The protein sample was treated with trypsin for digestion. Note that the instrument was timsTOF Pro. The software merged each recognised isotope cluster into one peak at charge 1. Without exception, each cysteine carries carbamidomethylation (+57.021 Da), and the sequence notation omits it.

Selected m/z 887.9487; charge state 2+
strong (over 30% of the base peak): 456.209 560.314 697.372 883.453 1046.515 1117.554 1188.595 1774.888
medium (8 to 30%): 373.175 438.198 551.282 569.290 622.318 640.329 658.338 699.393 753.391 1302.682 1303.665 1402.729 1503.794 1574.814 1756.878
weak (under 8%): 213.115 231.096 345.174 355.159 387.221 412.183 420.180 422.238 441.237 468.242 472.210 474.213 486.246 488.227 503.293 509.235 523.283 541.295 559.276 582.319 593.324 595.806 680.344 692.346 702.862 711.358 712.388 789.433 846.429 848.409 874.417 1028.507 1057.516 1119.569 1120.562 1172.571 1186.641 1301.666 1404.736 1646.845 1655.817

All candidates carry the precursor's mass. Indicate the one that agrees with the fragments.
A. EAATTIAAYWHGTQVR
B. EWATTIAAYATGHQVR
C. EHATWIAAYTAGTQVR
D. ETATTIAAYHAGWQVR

A: EAATTIAAYWHGTQVR. b and y ions matched to peaks: 15 for A, 2 for B, 2 for C and 1 for D.

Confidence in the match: confident, 99%
Fragment assignments: 1188.595 y10, 883.453 y7, 1774.888 precursor, 697.372 y6, 1046.515 y8, 560.314 y5, 1117.554 y9, 456.209 b5-18, 569.290 b6-18, 640.329 b7-18, 1574.814 y14, 1402.729 y12, 373.175 b4, 1503.794 y13, 658.338 b7, 355.159 b4-18, 1301.666 y11, 387.221 internal ATTI, 503.293 y4, 559.276 y9^2, 680.344 y6-17, 345.174 a4, 1028.507 y8-18, 874.417 b9-18, 474.213 b5, 711.358 b8-18